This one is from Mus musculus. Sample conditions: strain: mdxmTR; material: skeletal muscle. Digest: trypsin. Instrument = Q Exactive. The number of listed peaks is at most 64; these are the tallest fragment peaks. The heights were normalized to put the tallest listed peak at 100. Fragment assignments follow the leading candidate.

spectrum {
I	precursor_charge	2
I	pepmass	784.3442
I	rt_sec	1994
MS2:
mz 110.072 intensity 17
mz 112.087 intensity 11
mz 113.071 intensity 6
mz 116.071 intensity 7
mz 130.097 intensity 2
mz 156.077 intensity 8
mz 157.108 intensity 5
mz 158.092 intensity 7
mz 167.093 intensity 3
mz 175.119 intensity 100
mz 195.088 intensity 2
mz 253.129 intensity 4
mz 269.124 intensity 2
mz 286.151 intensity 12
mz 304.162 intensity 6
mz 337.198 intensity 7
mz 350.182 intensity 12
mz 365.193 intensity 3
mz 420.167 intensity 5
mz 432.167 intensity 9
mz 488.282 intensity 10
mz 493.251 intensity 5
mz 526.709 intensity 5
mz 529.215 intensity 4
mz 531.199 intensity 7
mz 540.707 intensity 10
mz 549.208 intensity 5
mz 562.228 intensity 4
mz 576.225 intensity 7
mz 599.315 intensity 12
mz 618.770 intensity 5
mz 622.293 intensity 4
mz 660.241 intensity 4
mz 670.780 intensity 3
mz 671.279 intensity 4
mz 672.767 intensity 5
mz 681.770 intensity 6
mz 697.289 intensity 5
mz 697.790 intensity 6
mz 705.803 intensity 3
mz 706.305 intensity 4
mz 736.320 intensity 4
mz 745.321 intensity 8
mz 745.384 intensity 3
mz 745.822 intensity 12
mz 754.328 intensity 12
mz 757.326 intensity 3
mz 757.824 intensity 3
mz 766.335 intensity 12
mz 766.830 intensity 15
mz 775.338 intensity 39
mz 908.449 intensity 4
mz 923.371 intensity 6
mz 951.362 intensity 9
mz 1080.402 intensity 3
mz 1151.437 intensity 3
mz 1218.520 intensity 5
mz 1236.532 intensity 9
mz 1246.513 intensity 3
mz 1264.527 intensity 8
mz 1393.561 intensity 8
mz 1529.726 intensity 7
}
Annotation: 110.072 imm. H; 112.087 imm. R-NH3; 157.108 y1-H2O; 158.092 y1-NH3; 167.093 internal-GH-CO; 175.119 y1; 195.088 internal-GH; 286.151 y2-H2O; 304.162 y2; 337.198 a4; 365.193 b4; 488.282 y4; 493.251 b6; 529.215 y9-H2O^2+; 540.707 b11^2+; 576.225 b12^2+; 599.315 y5-H2O; 660.241 b7; 670.780 y12^2+; 671.279 y12^2+ iso1; 697.289 b14^2+; 697.790 b14^2+ iso1; 745.384 y7; 775.338 prec-H2O^2+; 908.449 y8; 923.371 a10; 951.362 b10; 1080.402 b11; 1151.437 b12; 1236.532 a13; 1246.513 b13-H2O; 1264.527 b13; 1393.561 b14
First choice: IGGHGAEYGAEALER with a calcium ion in place of two protons (+37.947 Da) (unlocalised), probability 90%
Precursor neutral mass: 1566.674 Da